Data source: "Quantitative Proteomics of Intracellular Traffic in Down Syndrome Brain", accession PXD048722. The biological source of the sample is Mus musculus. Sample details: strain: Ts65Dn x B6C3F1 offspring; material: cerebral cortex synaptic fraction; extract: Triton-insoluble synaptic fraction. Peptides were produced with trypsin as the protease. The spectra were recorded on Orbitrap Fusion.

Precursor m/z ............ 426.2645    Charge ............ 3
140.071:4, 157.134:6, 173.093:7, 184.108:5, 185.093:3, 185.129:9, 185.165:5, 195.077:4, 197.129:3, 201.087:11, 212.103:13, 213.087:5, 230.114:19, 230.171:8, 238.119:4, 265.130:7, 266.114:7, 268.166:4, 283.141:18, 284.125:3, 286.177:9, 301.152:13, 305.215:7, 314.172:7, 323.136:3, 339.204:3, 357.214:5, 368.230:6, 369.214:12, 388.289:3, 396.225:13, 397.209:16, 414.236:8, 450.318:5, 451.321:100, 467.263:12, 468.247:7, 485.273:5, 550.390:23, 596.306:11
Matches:
- QTALAELVK[TMTpro] (firm)
Modifications: a TMTpro tag on K9 | Precursor error: -0.5 ppm | Explained intensity: 80% | Backbone bonds with an ion: 6 of 8 | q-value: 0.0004 | Source protein: Albumin (Alb, P07724) | Residues whose order the peaks leave open: Q1-T2, E6-L7
Annotated peaks: int. AL-CO at 157.134, int. TA at 173.093, int. AL at 185.129, int. AE at 201.087, b(2)-H2O at 212.103, b(2)-NH3 at 213.087, b(2) at 230.114, int. TAL-H2O at 268.166, b(3)-H2O at 283.141, b(3)-NH3 at 284.125, int. TAL at 286.177, b(3) at 301.152, tag ion at 305.215, int. LAE at 314.172, int. TALA at 357.214, b(4)-H2O at 396.225, b(4)-NH3 at 397.209, b(4) at 414.236, y(1) at 451.321, b(5)-H2O at 467.263, b(5)-NH3 at 468.247, b(5) at 485.273, y(2) at 550.390, b(6)-H2O at 596.306